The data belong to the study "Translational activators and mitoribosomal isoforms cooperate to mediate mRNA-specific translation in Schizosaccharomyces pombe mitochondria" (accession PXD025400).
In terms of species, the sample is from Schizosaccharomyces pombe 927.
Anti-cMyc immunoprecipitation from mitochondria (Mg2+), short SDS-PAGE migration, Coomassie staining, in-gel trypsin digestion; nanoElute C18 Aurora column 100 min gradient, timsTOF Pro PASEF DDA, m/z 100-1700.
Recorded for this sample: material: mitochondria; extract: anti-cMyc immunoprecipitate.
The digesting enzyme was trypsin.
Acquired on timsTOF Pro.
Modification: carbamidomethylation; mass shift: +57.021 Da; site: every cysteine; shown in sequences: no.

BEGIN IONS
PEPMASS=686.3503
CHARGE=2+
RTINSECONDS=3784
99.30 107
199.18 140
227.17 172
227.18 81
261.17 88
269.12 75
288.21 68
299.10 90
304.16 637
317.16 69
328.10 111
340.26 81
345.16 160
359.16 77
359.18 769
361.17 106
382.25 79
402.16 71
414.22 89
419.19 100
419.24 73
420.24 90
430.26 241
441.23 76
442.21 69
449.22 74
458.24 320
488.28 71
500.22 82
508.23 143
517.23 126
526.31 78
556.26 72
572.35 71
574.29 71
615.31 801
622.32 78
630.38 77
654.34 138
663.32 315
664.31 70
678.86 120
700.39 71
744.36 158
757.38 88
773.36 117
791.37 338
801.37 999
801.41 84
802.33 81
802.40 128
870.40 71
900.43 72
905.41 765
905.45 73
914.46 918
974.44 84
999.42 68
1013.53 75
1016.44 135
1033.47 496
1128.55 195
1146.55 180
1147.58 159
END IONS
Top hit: IMNVIGEPVDER - 99%
Mods: none
Formula: C58H98N16O20S
Calculated mass: 1370.6864 Da
Explained intensity: 44%
Cleavages seen: 7 of 11
Taxon: Schizosaccharomyces pombe
Neutral mass: 1370.686 Da
Residues the ladder does not order: I1-N3, P8-V9, E11-R12
Marked peaks:
  801.37 y7
  914.46 y8
  615.31 y5
  359.18 b3
  304.16 y2
  458.24 b4
  345.16 internal MNV
  744.36 y6
  419.19 y3
  757.38 b7
  1013.53 y9
  449.22 y8-NH3 2+
  402.16 y3-NH3
Probably co-isolated: LLIQNQDEMIR, charge 2, m/z 686.86; its peaks: b3 340.26, y3 419.24, y6 791.37, y7 905.41, y8 1033.47, y9 1146.55